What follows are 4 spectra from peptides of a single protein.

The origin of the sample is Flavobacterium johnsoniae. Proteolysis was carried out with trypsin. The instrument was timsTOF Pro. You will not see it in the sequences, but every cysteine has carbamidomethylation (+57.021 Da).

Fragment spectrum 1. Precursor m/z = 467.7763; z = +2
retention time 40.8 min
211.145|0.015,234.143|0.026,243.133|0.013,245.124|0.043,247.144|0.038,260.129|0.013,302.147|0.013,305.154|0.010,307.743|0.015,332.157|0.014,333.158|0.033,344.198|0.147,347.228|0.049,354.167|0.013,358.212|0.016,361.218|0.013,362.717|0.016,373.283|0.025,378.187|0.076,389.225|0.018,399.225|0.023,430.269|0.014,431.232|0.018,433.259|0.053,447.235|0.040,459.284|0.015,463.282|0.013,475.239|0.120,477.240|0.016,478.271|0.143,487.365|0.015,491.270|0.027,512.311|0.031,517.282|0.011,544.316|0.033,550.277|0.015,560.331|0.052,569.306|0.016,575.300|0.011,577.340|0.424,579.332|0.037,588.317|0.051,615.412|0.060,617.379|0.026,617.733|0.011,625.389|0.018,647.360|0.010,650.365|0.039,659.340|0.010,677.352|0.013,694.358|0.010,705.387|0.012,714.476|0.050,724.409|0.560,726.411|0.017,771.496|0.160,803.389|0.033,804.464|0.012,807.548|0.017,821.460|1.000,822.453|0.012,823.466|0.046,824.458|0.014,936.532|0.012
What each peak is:
234.14 → y2
347.23 → y3
478.27 → y4
577.34 → y5
724.41 → y6
821.46 → y7
211.15 → b2
358.21 → b3
588.32 → b5
560.33 → a5
247.14 → FV internal
344.20 → PFV internal
378.19 → FVM internal
431.23 → VMIS internal
475.24 → PFVM internal
491.27 → FVMI internal
Best hit: LPFVMISK
Match confidence: 99%

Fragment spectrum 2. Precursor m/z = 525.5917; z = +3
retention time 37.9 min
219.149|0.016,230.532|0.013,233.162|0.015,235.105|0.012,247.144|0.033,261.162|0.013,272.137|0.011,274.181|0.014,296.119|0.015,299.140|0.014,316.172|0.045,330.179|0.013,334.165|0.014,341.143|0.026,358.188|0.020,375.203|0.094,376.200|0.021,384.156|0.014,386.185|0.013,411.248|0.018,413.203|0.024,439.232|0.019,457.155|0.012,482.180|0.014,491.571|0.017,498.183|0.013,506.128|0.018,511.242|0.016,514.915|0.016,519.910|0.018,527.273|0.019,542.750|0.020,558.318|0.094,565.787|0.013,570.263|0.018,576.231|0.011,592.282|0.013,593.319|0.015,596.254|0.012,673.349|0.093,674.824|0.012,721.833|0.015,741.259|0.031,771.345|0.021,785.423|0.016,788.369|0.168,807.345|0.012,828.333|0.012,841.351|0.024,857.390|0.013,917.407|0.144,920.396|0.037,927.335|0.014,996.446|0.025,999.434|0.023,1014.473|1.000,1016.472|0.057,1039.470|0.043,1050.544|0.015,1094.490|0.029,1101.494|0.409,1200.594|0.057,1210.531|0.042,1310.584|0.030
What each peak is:
411.25 → y3
558.32 → y4
673.35 → y5
788.37 → y6
917.41 → y7
1014.47 → y8
1101.49 → y9
375.20 → b3
771.35 → y6-NH3
996.45 → y8-H2O
592.28 → y10-NH3++
999.43 → b9-H2O
519.91 → precursor-NH3+++
219.15 → FV-CO internal
247.14 → FV internal
261.16 → LF internal
413.20 → VSPE internal
457.16 → PEDD internal
Best hit: NLFVSPEDDFHVR
Match confidence: 99%

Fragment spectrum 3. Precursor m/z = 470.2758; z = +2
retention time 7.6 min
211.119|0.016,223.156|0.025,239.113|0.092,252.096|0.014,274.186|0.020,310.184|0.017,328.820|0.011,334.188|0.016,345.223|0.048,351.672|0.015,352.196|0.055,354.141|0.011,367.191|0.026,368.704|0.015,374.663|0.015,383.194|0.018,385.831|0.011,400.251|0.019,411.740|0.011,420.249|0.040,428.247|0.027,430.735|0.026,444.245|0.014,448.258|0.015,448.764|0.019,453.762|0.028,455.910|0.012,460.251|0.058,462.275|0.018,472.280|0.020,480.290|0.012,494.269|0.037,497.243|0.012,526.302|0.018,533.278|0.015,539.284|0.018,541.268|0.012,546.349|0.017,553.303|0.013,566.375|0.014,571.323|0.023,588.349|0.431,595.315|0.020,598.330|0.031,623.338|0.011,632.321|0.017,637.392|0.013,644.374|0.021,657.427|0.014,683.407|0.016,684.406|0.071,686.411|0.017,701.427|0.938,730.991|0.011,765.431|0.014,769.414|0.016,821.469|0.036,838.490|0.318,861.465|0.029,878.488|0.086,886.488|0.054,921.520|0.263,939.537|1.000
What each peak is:
274.19 → y2
345.22 → y3
460.25 → y4
588.35 → y5
701.43 → y6
838.49 → y7
239.11 → b2
352.20 → b3
480.29 → b4
595.32 → b5
765.43 → b7
571.32 → y5-NH3
684.41 → y6-NH3
821.47 → y7-NH3
334.19 → b3-H2O
462.28 → b4-H2O
211.12 → a2
939.54 → precursor
428.25 → LKDA internal
494.27 → HLKD internal
Best hit: THLKDAVR
Match confidence: 99%

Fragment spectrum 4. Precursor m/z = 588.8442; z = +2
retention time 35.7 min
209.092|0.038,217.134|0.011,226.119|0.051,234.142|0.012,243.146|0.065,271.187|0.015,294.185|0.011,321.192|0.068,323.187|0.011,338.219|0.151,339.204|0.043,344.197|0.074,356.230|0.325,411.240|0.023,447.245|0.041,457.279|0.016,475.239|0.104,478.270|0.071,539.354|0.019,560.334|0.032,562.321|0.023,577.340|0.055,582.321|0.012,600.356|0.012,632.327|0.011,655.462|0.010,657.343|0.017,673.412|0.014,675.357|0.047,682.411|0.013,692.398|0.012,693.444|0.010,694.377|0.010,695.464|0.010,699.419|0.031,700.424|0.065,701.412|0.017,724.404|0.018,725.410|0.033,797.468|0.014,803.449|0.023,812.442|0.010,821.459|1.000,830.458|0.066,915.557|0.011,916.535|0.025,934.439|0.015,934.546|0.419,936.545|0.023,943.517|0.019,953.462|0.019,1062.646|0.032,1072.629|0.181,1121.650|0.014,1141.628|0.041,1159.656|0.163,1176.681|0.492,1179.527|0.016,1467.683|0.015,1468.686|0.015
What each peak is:
234.14 → y2
478.27 → y4
577.34 → y5
724.40 → y6
821.46 → y7
411.24 → y7++
934.55 → y8
1062.65 → y9
243.15 → b2
356.23 → b3
600.36 → b5
699.42 → b6
830.46 → b7
803.45 → y7-H2O
916.54 → y8-H2O
226.12 → b2-NH3
338.22 → b3-H2O
339.20 → b3-NH3
812.44 → b7-H2O
1176.68 → precursor
344.20 → PFV internal
457.28 → LPFV internal
475.24 → PFVM internal
675.36 → PFVMIS internal
Best hit: NKLPFVMISK
Match confidence: 99%

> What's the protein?
Acetyl-coenzyme A carboxylase carboxyl transferase subunit beta (accD, A5FJY2).

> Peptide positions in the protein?
NLFVSPEDDFHVR (43-55), THLKDAVR (103-110), NKLPFVMISK (153-162), LPFVMISK (155-162).

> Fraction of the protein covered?
Together they cover 31 out of 284 residues (11%).